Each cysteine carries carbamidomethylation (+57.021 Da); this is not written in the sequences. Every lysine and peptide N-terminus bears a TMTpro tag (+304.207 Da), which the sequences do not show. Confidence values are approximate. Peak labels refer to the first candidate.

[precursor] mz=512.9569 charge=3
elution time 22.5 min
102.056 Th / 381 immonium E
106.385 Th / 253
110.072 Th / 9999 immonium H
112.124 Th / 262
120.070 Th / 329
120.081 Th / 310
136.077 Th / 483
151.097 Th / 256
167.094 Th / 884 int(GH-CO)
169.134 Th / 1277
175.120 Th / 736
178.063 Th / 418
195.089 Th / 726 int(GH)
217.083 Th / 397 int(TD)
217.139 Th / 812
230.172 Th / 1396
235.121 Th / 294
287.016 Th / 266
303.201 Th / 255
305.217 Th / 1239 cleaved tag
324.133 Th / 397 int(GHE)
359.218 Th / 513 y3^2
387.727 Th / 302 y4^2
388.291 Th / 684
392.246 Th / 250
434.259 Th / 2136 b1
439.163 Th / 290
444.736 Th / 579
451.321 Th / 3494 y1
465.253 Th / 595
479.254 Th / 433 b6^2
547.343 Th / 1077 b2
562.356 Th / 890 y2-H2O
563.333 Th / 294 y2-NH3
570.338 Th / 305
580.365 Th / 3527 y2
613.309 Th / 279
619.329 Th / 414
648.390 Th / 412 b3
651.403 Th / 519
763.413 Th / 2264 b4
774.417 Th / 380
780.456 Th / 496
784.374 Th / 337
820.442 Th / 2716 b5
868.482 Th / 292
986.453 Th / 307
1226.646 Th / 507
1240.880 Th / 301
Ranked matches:
1) ELTDGHEK, 99%
Mods: only the fixed ones
Molecular formula: C54[13C]14H111N13[15N]4O22
Precursor error: +3.1 ppm
Explained intensity: 70%
Bond coverage: 7 of 7
Protein: Pleckstrin homology domain-containing family G member 5 (Plekhg5, Q66T02)
Taxon: Mus musculus

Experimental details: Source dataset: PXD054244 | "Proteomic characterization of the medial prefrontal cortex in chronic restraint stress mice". Material from Mus musculus was analysed. Peptides were generated by digestion with trypsin. Instrument for these spectra: Orbitrap Fusion Lumos.